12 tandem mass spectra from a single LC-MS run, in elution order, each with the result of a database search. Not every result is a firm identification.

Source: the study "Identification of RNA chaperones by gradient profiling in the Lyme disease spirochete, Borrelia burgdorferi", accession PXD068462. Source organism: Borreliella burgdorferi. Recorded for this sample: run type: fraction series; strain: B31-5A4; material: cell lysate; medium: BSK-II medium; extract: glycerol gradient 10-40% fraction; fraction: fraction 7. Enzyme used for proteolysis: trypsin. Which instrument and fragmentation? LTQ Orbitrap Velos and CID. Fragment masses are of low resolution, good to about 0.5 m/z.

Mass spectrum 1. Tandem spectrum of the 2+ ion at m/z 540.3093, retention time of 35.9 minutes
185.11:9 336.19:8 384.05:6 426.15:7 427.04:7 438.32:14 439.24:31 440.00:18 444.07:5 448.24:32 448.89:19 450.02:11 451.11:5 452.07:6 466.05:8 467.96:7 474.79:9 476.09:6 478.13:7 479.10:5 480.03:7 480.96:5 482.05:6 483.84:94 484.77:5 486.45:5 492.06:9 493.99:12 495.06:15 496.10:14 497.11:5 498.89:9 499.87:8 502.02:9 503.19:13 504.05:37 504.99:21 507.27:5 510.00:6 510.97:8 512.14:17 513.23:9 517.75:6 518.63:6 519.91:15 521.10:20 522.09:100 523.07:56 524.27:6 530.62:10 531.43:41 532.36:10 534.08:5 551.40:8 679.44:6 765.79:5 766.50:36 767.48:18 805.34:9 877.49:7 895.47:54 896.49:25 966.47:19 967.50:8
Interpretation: IAESQLYKK 0.99
Ion assignments: y8++ at 483.84, y7+ at 895.47, precursor-H2O++ at 531.43, y6+ at 766.50, y7++ at 448.24, y7+ M+1 at 896.49, y8+ at 966.47, y6+ M+1 at 767.48, b5-NH3+ at 512.14, y3+ at 438.32, b7+ at 805.34, b2+ at 185.11, y4+ at 551.40, y8+ M+1 at 967.50, y7-H2O+ at 877.49, y5+ at 679.44

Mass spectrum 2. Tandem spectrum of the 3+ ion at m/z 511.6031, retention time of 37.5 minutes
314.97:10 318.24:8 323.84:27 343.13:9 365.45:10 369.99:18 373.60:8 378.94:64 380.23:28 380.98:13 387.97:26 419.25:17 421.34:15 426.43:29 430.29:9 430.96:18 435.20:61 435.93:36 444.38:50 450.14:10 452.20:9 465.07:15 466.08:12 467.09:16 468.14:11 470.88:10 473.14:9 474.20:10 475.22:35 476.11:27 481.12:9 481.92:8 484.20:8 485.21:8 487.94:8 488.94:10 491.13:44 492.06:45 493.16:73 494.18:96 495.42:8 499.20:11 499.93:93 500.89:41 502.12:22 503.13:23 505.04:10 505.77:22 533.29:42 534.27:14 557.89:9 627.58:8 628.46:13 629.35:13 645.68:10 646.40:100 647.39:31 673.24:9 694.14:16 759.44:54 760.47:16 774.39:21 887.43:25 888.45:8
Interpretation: VDKDNTTIINTGNK 0.99
Ion assignments: y6+ at 646.40, y7+ at 759.44, b8++ at 444.38, y5+ at 533.29, y6+ M+1 at 647.39, y7++ at 380.23, y6++ at 323.84, b7++ at 387.97, b8+ at 887.43, precursor-H2O+++ at 505.77, b7+ at 774.39, y8++ at 430.96, y4+ at 419.25, y7+ M+1 at 760.47, b13++ at 694.14, y5+ M+1 at 534.27, y6-NH3+ at 629.35, b10++ at 557.89, b6+ at 673.24, b3+ at 343.13, b8+ M+1 at 888.45, y3+ at 318.24

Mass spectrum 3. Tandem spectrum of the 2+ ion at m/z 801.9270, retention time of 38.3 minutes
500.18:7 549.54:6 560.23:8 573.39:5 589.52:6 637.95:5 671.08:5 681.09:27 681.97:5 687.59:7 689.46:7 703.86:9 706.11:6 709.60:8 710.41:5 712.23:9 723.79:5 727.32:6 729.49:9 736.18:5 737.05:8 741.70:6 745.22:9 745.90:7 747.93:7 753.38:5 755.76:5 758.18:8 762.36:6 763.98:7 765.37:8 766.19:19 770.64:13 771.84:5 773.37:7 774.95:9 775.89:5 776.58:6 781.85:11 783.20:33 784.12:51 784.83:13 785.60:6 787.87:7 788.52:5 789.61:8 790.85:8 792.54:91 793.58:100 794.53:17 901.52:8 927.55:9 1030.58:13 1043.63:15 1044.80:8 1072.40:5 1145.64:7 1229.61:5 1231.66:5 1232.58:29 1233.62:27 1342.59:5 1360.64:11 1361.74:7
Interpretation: NKKSDEIVEGENLK 0.90
Ion assignments: precursor-H2O++ at 792.54, y11+ at 1232.58, y12++ at 681.09, y11+ M+1 at 1233.62, b9+ at 1043.63, y9+ at 1030.58, y12+ at 1360.64, y13++ at 745.22, b9+ M+1 at 1044.80, y8+ at 901.52, y5+ at 560.23, y12+ M+1 at 1361.74, y6+ at 689.46, y10+ at 1145.64, b11+ at 1229.61, y7+ at 788.52

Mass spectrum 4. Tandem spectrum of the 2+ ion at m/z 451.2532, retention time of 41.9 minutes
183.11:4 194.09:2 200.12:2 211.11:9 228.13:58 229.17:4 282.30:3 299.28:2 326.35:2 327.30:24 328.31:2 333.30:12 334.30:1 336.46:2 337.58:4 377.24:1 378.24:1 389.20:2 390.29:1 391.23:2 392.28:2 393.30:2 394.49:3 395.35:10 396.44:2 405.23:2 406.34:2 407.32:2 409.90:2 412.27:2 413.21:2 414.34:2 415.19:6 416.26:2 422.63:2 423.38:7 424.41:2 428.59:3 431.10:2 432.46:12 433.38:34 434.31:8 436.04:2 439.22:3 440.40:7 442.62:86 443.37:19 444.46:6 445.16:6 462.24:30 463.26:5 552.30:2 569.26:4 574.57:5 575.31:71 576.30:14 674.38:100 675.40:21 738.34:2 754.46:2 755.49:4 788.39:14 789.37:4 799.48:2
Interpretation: LNVIEGEK 0.99
Ion assignments: y6+ at 674.38, precursor-H2O++ at 442.62, y5+ at 575.31, b2+ at 228.13, y4+ at 462.24, b3+ at 327.30, y6+ M+1 at 675.40, y7+ at 788.39, y5+ M+1 at 576.30, y3+ at 333.30, b2-NH3+ at 211.11, b4+ at 440.40, y4-NH3+ at 445.16, y4+ M+1 at 463.26, b5+ at 569.26, b7+ at 755.49, y7+ M+1 at 789.37, a4+ at 412.27, b5-NH3+ at 552.30, a3+ at 299.28, b7-NH3+ at 738.34

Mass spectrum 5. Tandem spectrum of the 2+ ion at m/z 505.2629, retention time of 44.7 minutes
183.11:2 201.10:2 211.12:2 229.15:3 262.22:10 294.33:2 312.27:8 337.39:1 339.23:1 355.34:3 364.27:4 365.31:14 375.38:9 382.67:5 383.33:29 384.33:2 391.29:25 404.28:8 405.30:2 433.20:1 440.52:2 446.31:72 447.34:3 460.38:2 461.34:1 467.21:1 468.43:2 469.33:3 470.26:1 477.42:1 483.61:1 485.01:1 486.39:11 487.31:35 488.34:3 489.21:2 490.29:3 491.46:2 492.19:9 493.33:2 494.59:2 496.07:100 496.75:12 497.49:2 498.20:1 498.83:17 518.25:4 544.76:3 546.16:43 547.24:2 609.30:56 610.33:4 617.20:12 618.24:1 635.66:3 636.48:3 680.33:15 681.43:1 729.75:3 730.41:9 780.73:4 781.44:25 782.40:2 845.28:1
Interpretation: EVTAYALDK 0.99
Ion assignments: precursor-H2O++ at 496.07, y4+ at 446.31, y5+ at 609.30, b5-H2O+ at 546.16, b4-H2O+ at 383.33, y7+ at 781.44, y7++ at 391.29, y6+ at 680.33, b6-H2O+ at 617.20, y2+ at 262.22, y3+ at 375.38, b7-H2O+ at 730.41, b3-H2O+ at 312.27, y5+ M+1 at 610.33, b2+ at 229.15, y4+ M+1 at 447.34, a2+ at 201.10, b2-H2O+ at 211.12, y7+ M+1 at 782.40, b5-H2O+ M+1 at 547.24, b4-H2O+ M+1 at 384.33, y6+ M+1 at 681.43, b6-H2O+ M+1 at 618.24

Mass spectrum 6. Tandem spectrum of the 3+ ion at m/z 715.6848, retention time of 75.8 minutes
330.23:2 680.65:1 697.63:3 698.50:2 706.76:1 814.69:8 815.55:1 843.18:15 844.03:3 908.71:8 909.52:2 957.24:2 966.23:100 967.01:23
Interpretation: TIDMGPAVISMHSPMEITSK 0.90
Ion assignments: y18++ at 966.23, y16++ at 843.18, y17++ at 908.71, y15++ at 814.69, b3+ at 330.23

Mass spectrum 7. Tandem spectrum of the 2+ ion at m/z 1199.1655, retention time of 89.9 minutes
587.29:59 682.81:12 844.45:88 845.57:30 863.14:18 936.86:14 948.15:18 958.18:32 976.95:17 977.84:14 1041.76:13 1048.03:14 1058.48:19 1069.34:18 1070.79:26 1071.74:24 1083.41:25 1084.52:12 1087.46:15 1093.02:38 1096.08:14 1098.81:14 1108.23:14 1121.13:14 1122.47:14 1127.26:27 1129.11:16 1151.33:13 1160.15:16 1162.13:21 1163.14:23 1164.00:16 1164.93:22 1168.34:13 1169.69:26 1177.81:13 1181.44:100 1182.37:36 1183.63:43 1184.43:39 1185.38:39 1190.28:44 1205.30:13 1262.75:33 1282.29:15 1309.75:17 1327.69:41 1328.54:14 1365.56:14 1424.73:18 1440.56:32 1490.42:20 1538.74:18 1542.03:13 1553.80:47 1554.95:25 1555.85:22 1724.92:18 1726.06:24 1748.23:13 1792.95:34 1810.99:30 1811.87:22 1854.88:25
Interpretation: SDEIVEGENLKILIGSLPIETK 0.90
Ion assignments: y8+ at 844.45, y5+ at 587.29, b14+ at 1553.80, precursor-H2O++ at 1190.28, y11+ at 1183.63, b12+ at 1327.69, y11+ M+1 at 1184.43, b17-H2O+ at 1792.95, y8+ M+1 at 845.57, b17+ at 1810.99, b14+ M+1 at 1554.95, y16+ M+1 at 1726.06, b17+ M+1 at 1811.87, a10+ at 1058.48, y16+ at 1724.92, y16++ at 863.14, y13+ at 1424.73, y18++ at 976.95, b12+ M+1 at 1328.54

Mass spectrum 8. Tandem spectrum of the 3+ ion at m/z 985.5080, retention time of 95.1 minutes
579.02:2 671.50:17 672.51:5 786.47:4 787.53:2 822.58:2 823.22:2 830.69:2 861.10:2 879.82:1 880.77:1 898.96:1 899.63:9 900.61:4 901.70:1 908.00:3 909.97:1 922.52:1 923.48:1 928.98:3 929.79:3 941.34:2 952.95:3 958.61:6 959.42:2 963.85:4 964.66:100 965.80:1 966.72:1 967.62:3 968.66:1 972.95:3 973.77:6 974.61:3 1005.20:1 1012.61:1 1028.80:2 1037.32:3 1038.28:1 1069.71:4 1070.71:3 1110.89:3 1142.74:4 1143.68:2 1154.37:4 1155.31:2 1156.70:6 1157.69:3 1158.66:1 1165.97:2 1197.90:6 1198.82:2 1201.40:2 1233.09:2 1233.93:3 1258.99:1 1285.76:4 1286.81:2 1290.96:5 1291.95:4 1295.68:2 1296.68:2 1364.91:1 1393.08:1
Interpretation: GLGFDASSFKWVNM[Oxidation]IESGIIDPAKVTR 0.98
Ion assignments: y6+ at 671.50, y8+ at 899.63, y11+ at 1156.70, y21++ at 1197.90, y6+ M+1 at 672.51, y10+ at 1069.71, y7+ at 786.47, y8+ M+1 at 900.61, y20++ at 1154.37, y12+ at 1285.76, b21++ at 1142.74, y19++ at 1110.89, y11+ M+1 at 1157.69, y18++ at 1037.32, y10+ M+1 at 1070.71, b12+ at 1295.68, y15++ at 830.69, y12+ M+1 at 1286.81, b12+ M+1 at 1296.68, y7+ M+1 at 787.53

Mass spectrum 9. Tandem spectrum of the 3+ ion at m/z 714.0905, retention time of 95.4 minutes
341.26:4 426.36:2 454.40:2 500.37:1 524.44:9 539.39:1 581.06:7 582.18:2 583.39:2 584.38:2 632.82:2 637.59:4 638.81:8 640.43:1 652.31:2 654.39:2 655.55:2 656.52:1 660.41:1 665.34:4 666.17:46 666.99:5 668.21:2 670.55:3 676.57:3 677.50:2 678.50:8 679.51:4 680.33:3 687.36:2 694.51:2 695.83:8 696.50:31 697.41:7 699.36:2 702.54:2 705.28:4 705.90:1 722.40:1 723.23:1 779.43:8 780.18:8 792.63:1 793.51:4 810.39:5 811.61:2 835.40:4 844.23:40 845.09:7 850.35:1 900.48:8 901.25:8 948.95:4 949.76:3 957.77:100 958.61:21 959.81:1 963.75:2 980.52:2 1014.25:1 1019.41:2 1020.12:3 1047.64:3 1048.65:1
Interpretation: LINIENIGIIPNLAIHLNR 0.99
Ion assignments: y17++ at 957.77, y12++ at 666.17, y15++ at 844.23, y9++ at 524.44, y16++ at 900.48, y14++ at 779.43, y10++ at 581.06, b7+ at 810.39, b7-NH3+ at 793.51, y11++ at 637.59, b3+ at 341.26, y9+ at 1047.64, y5+ at 652.31, b4+ at 454.40, y9+ M+1 at 1048.65

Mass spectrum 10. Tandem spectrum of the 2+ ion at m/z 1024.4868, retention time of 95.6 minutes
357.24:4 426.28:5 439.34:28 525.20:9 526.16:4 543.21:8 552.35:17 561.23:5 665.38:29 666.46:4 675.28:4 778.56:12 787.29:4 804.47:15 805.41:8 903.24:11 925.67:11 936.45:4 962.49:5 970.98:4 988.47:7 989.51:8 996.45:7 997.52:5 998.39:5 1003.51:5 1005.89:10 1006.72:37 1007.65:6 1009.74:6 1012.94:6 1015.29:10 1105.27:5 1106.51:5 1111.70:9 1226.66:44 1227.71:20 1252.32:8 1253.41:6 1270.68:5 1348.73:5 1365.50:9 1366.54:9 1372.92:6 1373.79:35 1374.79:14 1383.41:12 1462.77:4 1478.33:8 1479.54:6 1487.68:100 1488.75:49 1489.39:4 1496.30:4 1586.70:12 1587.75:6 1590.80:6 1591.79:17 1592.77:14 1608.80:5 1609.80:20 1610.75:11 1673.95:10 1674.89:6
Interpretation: ENMSVNFDDAFILIYEK 0.99
Ion assignments: y12+ at 1487.68, y12+ M+1 at 1488.75, y10+ at 1226.66, y11+ at 1373.79, y5+ at 665.38, y3+ at 439.34, y10+ M+1 at 1227.71, b14+ at 1609.80, b14-H2O+ at 1591.79, y4+ at 552.35, b7-H2O+ at 804.47, y11+ M+1 at 1374.79, y6+ at 778.56, b12+ at 1383.41, y13+ at 1586.70, y15++ at 903.24, b14+ M+1 at 1610.75, y7+ at 925.67, y14+ at 1673.95, precursor-H2O++ at 1015.29, b12-H2O+ at 1365.50, b12-H2O+ M+1 at 1366.54, y9+ at 1111.70, b5-H2O+ at 543.21, y8+ at 996.45, y14+ M+1 at 1674.89, y13+ M+1 at 1587.75, b10-NH3+ at 1106.51, y8+ M+1 at 997.52, b5+ at 561.23, b11+ at 1270.68, b3-H2O+ at 357.24, y5+ M+1 at 666.46, b6+ at 675.28

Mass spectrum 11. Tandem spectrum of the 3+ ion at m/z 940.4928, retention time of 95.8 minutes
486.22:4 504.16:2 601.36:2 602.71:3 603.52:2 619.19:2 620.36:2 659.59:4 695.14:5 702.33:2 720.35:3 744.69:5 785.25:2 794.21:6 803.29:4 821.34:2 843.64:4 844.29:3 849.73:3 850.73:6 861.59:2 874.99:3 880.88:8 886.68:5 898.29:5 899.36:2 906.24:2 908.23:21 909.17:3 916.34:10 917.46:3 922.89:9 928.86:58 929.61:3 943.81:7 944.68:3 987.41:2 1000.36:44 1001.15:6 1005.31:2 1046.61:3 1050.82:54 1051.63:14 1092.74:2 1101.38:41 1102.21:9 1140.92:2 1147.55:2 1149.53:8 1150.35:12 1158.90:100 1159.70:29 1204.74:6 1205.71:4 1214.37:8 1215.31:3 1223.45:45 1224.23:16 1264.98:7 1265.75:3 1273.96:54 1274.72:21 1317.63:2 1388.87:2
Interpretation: SGETEDTTIADLVVALGTGQIKTGSLSR 0.99
Ion assignments: y23++ at 1158.90, y21++ at 1050.82, y25++ at 1273.96, y24++ or b25++ at 1223.45, y20++ at 1000.36, y22++ at 1101.38, y18++ at 908.23, b9-H2O+ or b19++ at 916.34, y23-H2O++ at 1149.53, b25-H2O++ or y24-H2O++ at 1214.37, y19++ at 943.81, y17++ at 850.73, y16++ at 794.21, y12+ at 1204.74, y15++ at 744.69, y12+ M+1 at 1205.71, b5-H2O+ at 486.22, b8-H2O+ at 803.29, b7+ at 720.35, y10+ at 1046.61, b6+ at 619.19, b8+ at 821.34, b5+ at 504.16, b7-H2O+ at 702.33, y11+ at 1147.55, y14+ at 1388.87, y8+ at 861.59

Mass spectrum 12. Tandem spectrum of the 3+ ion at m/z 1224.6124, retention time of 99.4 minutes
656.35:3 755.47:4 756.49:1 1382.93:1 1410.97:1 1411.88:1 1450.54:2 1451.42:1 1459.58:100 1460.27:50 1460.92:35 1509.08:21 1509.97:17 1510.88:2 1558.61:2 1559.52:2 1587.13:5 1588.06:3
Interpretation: AAVEEGVVPGGGSTLIEVAMYLDTIDTSKLSYEEK 0.60 / another sequence or form 0.40
Ion assignments: y27++ at 1459.58, y28++ or b30++ at 1509.08, y30++ at 1587.13, b8+ at 755.47, b7+ at 656.35, b8+ M+1 at 756.49